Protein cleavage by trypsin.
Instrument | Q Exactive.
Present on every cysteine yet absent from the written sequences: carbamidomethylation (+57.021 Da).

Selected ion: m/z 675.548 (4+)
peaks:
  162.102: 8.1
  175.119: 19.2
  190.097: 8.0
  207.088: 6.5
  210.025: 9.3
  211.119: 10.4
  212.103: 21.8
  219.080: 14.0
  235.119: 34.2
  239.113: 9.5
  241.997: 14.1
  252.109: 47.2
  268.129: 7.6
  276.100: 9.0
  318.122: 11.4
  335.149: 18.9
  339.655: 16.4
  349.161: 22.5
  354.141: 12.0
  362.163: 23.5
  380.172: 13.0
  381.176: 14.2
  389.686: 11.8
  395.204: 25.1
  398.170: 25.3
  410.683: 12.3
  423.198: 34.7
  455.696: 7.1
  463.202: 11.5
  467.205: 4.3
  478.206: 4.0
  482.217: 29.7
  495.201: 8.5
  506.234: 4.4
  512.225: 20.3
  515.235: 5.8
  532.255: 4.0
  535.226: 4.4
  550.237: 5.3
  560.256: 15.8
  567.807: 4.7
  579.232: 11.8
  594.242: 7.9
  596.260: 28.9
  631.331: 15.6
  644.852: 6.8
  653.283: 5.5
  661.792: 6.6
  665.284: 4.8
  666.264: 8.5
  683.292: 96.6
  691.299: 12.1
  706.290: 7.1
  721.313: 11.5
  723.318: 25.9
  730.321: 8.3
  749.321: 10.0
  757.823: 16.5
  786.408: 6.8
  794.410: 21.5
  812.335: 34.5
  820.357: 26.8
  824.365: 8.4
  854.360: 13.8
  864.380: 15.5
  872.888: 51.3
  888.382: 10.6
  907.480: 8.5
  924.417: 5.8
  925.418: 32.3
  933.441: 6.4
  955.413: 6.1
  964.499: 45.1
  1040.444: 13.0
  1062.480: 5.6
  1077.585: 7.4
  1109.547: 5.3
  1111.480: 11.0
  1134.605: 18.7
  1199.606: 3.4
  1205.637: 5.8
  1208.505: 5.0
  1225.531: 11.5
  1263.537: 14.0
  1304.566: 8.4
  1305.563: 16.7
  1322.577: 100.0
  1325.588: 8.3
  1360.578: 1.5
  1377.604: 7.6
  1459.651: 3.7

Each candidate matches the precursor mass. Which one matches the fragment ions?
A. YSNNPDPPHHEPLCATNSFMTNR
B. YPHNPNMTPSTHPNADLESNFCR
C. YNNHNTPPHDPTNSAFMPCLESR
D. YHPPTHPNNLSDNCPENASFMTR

Choice B (YPHNPNMTPSTHPNADLESNFCR). For the b and y ions, the match counts are 2 for A, 22 for B, 1 for C and 4 for D.

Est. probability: 99%
Assigned peaks: y1+ (175.119) | TH-CO internal (211.119) | NP internal (212.103) | PH internal (235.119) | TH internal (239.113) | HN internal (252.109) | y2-NH3+ (318.122) | y2+ (335.149) | PHN internal (349.161) | b6++ (362.163) | b3-H2O+ (380.172) | PNAD internal (398.170) | PSTH internal (423.198) | HNPN internal (463.202) | b8++ (478.206) | y3+ (482.217) | b4-NH3+ (495.201) | b4+ (512.225) | PHNPN internal (560.256) | y4-NH3+ (579.232) | y4+ (596.260) | y11-NH3++ (653.283) | y11++ (661.792) | y5-H2O+ (665.284) | y5-NH3+ (666.264) | y5+ (683.292) | PHNPNM internal (691.299) | b6-NH3+ (706.290) | y12-H2O++ (721.313) | b6+ (723.318) | y12++ (730.321) | y6+ (812.335) | y14++ (824.365) | b7+ (854.360) | y15-NH3++ (864.380) | y15++ (872.888) | y7+ (925.418) | b8+ (955.413) | y8+ (1040.444) | y9+ (1111.480) | y10-NH3+ (1208.505) | y10+ (1225.531) | y11-H2O+ (1304.566) | y11+ (1322.577) | b12-NH3+ (1360.578) | b12+ (1377.604)